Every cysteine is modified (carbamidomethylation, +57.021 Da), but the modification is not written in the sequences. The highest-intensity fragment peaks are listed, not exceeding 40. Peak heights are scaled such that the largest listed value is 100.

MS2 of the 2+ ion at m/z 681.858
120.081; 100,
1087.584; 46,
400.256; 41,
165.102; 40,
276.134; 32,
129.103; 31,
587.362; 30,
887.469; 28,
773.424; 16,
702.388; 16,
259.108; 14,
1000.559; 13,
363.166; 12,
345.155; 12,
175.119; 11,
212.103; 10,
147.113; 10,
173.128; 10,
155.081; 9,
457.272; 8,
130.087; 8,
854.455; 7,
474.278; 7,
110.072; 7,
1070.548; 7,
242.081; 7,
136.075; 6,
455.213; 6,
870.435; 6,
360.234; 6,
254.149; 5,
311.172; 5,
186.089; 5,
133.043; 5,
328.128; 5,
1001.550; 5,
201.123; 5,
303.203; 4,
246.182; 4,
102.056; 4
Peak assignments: {"y3 +KRG": 360.23, "y4 +N": 474.28, "y5 +I": 587.36, "y6 +D": 702.39, "y7 +A": 773.42, "y8 +N": 887.47, "y9 +L": 1000.56, "y10 +S": 1087.58, "b2 +FQ": 276.13, "b3 +S": 363.17, "y8-NH3": 870.44, "b2-NH3": 259.11, "b3-H2O": 345.16, "internal-SL-CO": 173.13, "internal-NA": 186.09, "internal-SL": 201.12, "imm F": 120.08}
Putative peptide: FQSLNADINKRG (99%)
Modifications: none | Matched intensity: 59% | Backbone bonds with an ion: 8 of 11 | Protein match: Leukocyte elastase inhibitor (SERPINB1, P30740) | Position in protein: 70-81 | Taxon: Homo sapiens | Precursor neutral mass: 1361.701 Da | Stretches of unproven order: F1-Q2, K10-G12

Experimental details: Sampled organism(s): Homo sapiens. Sample details: material: peripheral blood mononuclear cells; treatment: inflammatory stimulation; extract: cytoplasmic protein fraction; method: Q Exactive, shotgun LC-MS/MS. Peptide fragmentation: HCD.